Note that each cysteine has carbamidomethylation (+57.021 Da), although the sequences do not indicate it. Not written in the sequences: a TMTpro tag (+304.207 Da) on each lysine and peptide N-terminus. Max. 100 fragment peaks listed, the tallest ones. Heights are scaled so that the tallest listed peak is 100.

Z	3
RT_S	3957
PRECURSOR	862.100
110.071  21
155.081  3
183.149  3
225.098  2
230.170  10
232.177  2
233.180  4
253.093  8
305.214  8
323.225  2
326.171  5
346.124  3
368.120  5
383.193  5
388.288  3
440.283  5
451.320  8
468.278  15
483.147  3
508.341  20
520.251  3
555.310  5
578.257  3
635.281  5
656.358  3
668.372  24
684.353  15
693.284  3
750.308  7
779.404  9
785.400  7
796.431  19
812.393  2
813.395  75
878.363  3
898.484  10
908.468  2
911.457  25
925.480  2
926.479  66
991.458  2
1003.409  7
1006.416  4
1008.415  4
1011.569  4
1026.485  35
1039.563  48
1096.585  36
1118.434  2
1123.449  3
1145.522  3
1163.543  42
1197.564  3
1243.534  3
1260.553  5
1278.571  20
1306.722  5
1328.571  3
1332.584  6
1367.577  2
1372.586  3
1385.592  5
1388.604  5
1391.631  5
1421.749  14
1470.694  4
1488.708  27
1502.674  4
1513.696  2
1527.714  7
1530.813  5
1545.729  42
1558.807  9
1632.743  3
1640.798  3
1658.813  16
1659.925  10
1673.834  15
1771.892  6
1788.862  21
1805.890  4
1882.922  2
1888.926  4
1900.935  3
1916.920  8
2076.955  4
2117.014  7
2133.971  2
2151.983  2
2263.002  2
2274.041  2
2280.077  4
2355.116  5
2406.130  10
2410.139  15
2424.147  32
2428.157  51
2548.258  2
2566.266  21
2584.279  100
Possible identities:
1) YSEEILGPLDHDDQCGK: very high
PTMs: only the fixed ones
Chemical formula: C99[13C]14H176N24[15N]4O38S
Calculated monoisotopic mass: 2583.2772 Da
Neutral mass: 2583.278 Da
What each peak is:
110.071 immonium H
155.081 internal GP
225.098 internal DH-CO
253.093 internal DH
305.214 tag ion
326.171 internal PLD
346.124 internal SEE
368.120 internal DHD
383.193 internal GPLD
440.283 a1
451.320 y1
468.278 b1
483.147 internal DHDD
508.341 y2
555.310 b2
578.257 internal PLDHD
656.358 a3
668.372 y3
684.353 b3
693.284 internal PLDHDD
779.404 y4-NH3
785.400 a4
796.431 y4
813.395 b4
898.484 a5
908.468 b5-H2O
911.457 y5
926.479 b5
1011.569 a6
1026.485 y6
1039.563 b6
1096.585 b7
1145.522 y7-H2O
1163.543 y7
1260.553 y8-H2O
1278.571 y8
1306.722 b9
1421.749 b10
1470.694 y10-H2O
1488.708 y10
1527.714 y11-H2O
1530.813 a11
1545.729 y11
1558.807 b11
1640.798 y12-H2O
1658.813 y12
1673.834 b12
1771.892 y13
1788.862 b13
1882.922 y14-H2O
1888.926 a14
1900.935 y14
1916.920 b14
2076.955 b15
2117.014 y16
2133.971 b16
2584.279 parent

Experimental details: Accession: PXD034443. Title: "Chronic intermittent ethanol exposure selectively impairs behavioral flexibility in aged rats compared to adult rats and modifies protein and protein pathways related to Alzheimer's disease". The biological source of the sample is Rattus norvegicus. Sample conditions: material: hippocampus; time: young adult (8 weeks old at start); tmt mix: ethanol gavage and water gavage rats; fraction: 15. For digestion, trypsin was used. Data were collected on Q Exactive HF.